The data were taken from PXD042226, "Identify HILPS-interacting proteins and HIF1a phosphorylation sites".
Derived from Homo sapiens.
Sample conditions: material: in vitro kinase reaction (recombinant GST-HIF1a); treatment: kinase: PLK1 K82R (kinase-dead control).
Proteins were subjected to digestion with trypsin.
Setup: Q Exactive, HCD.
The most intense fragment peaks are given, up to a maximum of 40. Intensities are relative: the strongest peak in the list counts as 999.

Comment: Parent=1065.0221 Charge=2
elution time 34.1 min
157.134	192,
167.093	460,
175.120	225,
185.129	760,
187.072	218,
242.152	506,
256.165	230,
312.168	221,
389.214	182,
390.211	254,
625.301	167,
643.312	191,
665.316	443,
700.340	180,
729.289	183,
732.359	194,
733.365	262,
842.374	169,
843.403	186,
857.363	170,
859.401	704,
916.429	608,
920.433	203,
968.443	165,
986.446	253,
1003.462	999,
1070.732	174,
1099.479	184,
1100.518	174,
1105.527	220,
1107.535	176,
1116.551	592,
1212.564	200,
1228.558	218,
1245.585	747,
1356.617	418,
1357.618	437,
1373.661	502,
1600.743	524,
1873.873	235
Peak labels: 389.214 y3; 665.316 y5; 859.401 y6; 916.429 y7; 1003.462 y8; 1116.551 y9; 1245.585 y10; 1373.661 y11; 1873.873 y17; 185.129 b2; 256.165 b3; 643.312 b8; 842.374 y6-NH3; 986.446 y8-NH3; 1228.558 y10-NH3; 1356.617 y11-NH3; 625.301 b8-H2O; 157.134 a2; 187.072 internal GE; 242.152 internal LQ; 1357.618 y11-NH3 iso1
Likeliest peptide: LAASGEGGLQELSGH(+57.02)FENQK (confidence 85%)
PTMs: carbamidomethylation on H15 | Elemental formula: C90H141N27O33 | Precursor error: +5.2 ppm | Explained intensity: 67% | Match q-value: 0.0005 | From protein: Drebrin (DBN1, Q16643) | Protein positions: 43-62 | Observed mass: 2128.030 Da | Stretches of unproven order: L1-A2, S4-G8, F16-E17, N18-K20